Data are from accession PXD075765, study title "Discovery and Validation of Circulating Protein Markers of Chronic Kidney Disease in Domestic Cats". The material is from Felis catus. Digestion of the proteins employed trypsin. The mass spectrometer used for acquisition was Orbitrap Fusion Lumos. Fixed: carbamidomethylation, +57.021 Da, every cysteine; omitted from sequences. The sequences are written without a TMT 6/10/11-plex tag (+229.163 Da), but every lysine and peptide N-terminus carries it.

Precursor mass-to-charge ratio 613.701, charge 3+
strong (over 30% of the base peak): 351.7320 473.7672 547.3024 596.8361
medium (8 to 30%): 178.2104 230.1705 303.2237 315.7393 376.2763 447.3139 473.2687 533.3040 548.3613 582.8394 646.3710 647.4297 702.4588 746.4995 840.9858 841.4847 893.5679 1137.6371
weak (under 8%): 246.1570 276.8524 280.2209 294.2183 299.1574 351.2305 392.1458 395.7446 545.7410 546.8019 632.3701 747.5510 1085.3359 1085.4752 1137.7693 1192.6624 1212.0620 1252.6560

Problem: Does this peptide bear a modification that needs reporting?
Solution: Yes, report deamidation on N2.

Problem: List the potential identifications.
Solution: KN[Deamidated]EDFVVTAK (99%)

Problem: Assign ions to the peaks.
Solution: whole tag at 230.1705, b1 2+ at 294.2183, b2 2+ at 351.7320, y1 at 376.2763, internal EDF at 392.1458, y2 at 447.3139, b4 2+ at 473.7672, b5 2+ at 547.3024, y3 at 548.3613, b6 2+ at 596.8361, b7 2+ at 646.3710, y4 at 647.4297, b2 at 702.4588, y5 at 746.4995, y6 at 893.5679, y8 at 1137.6371, b6 at 1192.6624, y9 at 1252.6560

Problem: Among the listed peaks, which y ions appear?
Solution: y1, y2, y3, y4, y5, y6, y8 and y9.